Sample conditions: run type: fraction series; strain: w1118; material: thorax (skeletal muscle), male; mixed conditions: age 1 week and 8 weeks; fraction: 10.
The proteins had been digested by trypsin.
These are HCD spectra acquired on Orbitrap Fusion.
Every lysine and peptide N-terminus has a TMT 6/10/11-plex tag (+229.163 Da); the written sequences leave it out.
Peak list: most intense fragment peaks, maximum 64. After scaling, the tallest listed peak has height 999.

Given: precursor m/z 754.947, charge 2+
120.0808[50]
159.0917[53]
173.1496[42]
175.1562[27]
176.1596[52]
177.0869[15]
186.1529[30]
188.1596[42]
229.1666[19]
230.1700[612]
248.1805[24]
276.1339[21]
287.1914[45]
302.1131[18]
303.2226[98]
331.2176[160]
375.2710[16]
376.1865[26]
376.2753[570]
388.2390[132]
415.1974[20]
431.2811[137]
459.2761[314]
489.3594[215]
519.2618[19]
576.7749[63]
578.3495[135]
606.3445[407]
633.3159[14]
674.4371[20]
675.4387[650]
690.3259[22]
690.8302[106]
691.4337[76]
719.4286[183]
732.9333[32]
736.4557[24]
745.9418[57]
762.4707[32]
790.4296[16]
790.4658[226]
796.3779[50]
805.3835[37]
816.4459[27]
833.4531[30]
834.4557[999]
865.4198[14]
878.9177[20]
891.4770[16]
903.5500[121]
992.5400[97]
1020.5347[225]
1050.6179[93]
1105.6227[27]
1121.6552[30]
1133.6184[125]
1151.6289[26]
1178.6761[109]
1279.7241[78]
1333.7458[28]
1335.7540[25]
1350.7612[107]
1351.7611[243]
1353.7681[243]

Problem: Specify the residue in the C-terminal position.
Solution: Lysine, i.e. K.

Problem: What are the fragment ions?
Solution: 120.0808 imm F | 159.0917 imm W | 230.1700 whole tag | 276.1339 int GAF | 302.1131 int DW | 303.2226 a(1) | 331.2176 b(1) | 376.1865 int FID | 376.2753 y(1) | 388.2390 b(2) | 415.1974 int IDW | 431.2811 a(3) | 459.2761 b(3) | 489.3594 y(2) | 578.3495 a(4) | 606.3445 b(4) | 675.4387 y(3) | 691.4337 a(5) | 719.4286 b(5) | 745.9418 precursor-18^2 | 790.4658 y(4) | 816.4459 b(6)-18 | 834.4557 b(6) | 903.5500 y(5) | 992.5400 a(7) | 1020.5347 b(7) | 1050.6179 y(6) | 1105.6227 a(8) | 1121.6552 y(7) | 1133.6184 b(8) | 1178.6761 y(8)

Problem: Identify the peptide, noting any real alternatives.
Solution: TGAFIDWIK
Estimated confidence: 99%
Close rivals: none found